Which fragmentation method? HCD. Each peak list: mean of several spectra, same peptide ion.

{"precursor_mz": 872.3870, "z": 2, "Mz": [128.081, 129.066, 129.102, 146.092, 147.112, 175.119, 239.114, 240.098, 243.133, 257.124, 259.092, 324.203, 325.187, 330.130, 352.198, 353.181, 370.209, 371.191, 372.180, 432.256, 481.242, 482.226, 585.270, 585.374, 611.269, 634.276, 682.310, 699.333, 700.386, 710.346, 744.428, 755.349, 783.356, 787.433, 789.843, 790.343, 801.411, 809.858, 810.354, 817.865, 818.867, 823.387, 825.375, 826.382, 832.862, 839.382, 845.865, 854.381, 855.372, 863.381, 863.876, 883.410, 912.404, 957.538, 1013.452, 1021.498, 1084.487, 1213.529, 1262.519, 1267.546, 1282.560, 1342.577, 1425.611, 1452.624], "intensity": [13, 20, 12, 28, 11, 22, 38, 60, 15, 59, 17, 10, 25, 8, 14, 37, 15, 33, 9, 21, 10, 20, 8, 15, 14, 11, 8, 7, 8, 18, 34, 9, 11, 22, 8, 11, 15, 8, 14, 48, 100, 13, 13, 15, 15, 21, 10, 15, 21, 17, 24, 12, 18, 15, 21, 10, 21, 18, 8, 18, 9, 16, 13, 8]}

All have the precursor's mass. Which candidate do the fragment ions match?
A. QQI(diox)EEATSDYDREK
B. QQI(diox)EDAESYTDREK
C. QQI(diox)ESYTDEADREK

Answer: A

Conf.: 0.99
Peak annotations: 129.102 -> y1-18, 147.112 -> y1, 239.114 -> b2-18, 240.098 -> b2-17, 257.124 -> b2, 330.130 -> internal EEA, 432.256 -> y3, 710.346 -> y5, 825.375 -> y6, 863.381 -> p-18(2+), 863.876 -> p-17(2+), 912.404 -> y7, 1013.452 -> y8, 1084.487 -> y9, 1213.529 -> y10, 1342.577 -> y11